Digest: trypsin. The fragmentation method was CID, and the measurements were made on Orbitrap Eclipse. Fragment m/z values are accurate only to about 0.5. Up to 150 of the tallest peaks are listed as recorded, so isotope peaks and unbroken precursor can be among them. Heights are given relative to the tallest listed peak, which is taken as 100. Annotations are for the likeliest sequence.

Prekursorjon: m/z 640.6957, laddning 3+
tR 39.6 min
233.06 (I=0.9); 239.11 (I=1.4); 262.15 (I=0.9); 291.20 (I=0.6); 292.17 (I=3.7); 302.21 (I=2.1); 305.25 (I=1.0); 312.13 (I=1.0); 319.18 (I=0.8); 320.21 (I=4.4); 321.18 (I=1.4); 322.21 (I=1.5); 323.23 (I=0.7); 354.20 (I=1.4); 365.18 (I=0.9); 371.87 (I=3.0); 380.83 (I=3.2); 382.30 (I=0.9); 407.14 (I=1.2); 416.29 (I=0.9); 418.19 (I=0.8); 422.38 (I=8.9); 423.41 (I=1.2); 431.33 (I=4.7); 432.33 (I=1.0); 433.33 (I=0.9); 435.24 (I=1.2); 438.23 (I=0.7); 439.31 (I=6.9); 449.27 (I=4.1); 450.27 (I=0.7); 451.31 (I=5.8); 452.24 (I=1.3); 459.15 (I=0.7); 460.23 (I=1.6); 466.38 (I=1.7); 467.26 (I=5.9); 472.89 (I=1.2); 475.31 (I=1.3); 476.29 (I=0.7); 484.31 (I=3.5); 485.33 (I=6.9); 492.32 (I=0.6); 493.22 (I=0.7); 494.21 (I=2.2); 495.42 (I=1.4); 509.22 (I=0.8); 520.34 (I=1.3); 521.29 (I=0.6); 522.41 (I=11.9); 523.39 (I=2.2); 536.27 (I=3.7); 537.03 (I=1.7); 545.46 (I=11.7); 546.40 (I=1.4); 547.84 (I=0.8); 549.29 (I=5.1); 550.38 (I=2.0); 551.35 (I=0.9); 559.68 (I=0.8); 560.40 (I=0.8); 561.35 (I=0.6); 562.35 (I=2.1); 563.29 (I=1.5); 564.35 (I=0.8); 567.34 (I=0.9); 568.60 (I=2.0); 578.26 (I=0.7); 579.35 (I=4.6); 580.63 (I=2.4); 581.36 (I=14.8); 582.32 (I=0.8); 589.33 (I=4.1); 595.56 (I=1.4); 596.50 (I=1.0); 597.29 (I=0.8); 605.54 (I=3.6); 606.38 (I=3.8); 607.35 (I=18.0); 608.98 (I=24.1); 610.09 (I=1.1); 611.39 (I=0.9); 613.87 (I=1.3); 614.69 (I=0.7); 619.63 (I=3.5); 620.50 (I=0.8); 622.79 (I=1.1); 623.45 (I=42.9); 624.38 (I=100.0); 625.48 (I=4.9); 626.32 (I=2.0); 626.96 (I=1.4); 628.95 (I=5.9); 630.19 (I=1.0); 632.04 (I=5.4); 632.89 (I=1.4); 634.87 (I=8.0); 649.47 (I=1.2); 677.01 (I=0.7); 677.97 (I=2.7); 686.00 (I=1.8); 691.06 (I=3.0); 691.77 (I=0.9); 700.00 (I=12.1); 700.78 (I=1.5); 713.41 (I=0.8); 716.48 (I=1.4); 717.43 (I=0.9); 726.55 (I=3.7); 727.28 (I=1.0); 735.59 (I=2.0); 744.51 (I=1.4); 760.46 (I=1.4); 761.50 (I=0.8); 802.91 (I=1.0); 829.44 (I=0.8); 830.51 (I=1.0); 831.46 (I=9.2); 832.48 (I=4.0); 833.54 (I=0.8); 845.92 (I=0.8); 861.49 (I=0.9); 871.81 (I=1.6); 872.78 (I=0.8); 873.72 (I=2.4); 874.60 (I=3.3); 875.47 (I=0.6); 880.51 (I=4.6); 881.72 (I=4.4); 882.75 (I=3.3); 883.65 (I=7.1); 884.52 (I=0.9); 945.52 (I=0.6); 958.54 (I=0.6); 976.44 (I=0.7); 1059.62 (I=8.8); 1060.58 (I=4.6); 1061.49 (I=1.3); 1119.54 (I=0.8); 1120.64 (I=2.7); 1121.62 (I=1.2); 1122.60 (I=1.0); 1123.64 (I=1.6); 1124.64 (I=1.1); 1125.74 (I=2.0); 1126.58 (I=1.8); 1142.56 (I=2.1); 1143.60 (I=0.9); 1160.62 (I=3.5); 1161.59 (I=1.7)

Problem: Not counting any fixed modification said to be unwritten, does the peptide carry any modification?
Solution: Yes, it is modified: a TMTpro tag on the N-terminus and a TMTpro tag on K12.

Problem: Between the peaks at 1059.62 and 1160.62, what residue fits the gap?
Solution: Delta = 101.00; match: threonine (T) (residue mass 101.05).

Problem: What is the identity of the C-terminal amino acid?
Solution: Lysine, K.

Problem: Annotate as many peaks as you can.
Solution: y4 2+ = 380.83, y5 2+ = 431.33, y1 = 451.31, y1 iso1 = 452.24, y2 = 522.41, y2 iso1 = 523.39, y7 2+ = 545.46, a3 = 589.33, y3-NH3 = 606.38, y3 = 623.45, precursor-H2O 3+ = 634.87, b10 2+ = 700.00, b5 = 831.46, b5 iso1 = 832.48, b7 = 1059.62, b7 iso1 = 1060.58, b8 = 1160.62, b8 iso1 = 1161.59

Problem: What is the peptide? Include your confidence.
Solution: (+304.21)-QSPVDIDTHTAK(+304.21), probability 0.99

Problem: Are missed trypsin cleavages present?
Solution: No missed sites.

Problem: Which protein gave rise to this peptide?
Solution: Carbonic anhydrase 2 (CA2, P00918), residues 28 to 39.

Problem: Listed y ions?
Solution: y1, y2, y3, y4, y5 and y7.

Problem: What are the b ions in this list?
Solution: b5, b7, b8 and b10.